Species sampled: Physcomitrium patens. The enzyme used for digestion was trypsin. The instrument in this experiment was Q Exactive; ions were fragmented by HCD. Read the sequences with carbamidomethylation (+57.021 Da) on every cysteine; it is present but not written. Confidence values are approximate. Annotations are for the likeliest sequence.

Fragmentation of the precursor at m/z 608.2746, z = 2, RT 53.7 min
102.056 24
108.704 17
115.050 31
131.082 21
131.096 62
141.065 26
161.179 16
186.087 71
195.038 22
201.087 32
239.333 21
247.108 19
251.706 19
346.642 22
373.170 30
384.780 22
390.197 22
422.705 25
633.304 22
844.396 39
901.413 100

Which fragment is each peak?
y3 = 390.197, y5 = 633.304, y7 = 844.396, y7^2 = 422.705, y8 = 901.413, b2 = 115.050, b3 = 186.087, y3-NH3 = 373.170, int AE = 201.087, imm(E) = 102.056

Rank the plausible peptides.
  GGAEGPNGWNEK | firm, 99%

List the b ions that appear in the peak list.
b2 and b3.

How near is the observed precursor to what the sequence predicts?
The deviation from the calculated m/z of 608.2731 is +2.5 ppm.

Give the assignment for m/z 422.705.
m/z 422.705: y7^2, the last 7 residues (PNGWNEK), charge 2+.